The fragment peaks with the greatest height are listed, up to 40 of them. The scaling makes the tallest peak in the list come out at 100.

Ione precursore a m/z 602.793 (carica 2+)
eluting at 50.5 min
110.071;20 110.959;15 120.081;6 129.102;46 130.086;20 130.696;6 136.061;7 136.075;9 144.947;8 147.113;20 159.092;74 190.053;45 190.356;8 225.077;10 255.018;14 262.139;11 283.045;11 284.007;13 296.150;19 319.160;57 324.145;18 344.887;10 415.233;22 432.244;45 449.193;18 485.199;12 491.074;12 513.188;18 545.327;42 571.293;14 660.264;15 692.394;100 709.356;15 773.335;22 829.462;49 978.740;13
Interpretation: [Acetyl]-M[Oxidation]WHFLLGDK
Est. probability: 99%
Molecular formula: C57H81N13O14S
Calculated mass: 1203.5747 Da
Share of listed intensity explained: 80%
Protein: NADH dehydrogenase [ubiquinone] 1 alpha subcomplex subunit 10, mitochondrial (NDUFA10, O95299)
Taxon: Homo sapiens
Order not shown by the fragments: none
Fragment annotation:
110.071;20(immonium H) 110.959;15(n/a) 120.081;6(immonium F) 129.102;46(y1-H2O) 130.086;20(y1-NH3) 130.696;6(n/a) 136.061;7(n/a) 136.075;9(n/a) 144.947;8(n/a) 147.113;20(y1) 159.092;74(immonium W) 190.053;45(b1) 190.356;8(n/a) 225.077;10(n/a) 255.018;14(n/a) 262.139;11(y2) 283.045;11(n/a) 284.007;13(n/a) 296.150;19(int. WH-CO) 319.160;57(y3) 324.145;18(int. WH) 344.887;10(n/a) 415.233;22(y7²⁺) 432.244;45(y4) 449.193;18(b3-CH4SO) 485.199;12(a3) 491.074;12(n/a) 513.188;18(b3) 545.327;42(y5) 571.293;14(n/a) 660.264;15(b4) 692.394;100(y6) 709.356;15(n/a) 773.335;22(b5) 829.462;49(y7) 978.740;13(n/a)

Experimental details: The biological source of the sample is Homo sapiens. MS2 fragmentation method: HCD.